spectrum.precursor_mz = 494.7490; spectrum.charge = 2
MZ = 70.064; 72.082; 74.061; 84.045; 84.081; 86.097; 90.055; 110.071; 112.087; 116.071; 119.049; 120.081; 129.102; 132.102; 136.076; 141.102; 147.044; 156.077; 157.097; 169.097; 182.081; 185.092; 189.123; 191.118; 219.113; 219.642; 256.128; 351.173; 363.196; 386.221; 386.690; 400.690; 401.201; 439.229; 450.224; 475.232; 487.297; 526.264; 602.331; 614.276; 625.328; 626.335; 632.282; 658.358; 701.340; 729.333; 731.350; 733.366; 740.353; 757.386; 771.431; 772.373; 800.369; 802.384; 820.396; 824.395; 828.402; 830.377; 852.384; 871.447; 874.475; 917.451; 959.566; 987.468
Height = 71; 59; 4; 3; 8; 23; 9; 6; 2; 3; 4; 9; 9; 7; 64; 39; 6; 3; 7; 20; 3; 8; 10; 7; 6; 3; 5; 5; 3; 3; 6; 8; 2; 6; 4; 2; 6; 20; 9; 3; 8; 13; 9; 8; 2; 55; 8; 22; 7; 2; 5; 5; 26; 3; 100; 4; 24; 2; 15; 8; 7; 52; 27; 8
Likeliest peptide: APSMDRAAVA, probability 0.99
PTMs: none | Theoretical neutral mass: 987.4808 Da | Precursor mass error: +2.7 ppm | Source protein: Cytosolic 5'-nucleotidase 3A (NT5C3A, Q9H0P0) | Location: 3-12 | Protein's organism: Homo sapiens
Fragment matches:
mz,ion
90.055,y1
189.123,y2
487.297,y5
602.331,y6
733.366,y7
820.396,y8
917.451,y9
169.097,b2
256.128,b3
729.333,b7
800.369,b8
400.690,b8(2+)
450.224,b9(2+)
802.384,y8-H2O
141.102,a2
701.340,a7
772.373,a8
157.097,int(PS-CO)
185.092,int(PS)
70.064,immonium P
72.082,immonium V
112.087,immonium R-NH3

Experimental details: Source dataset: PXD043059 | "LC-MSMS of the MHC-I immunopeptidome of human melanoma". The sample derives from Homo sapiens. Experimental condition: extract: MHC class I immunoprecipitated peptides. A protease was not used on the sample before the peptides were measured. The mass spectrometer used for acquisition was orbitrap.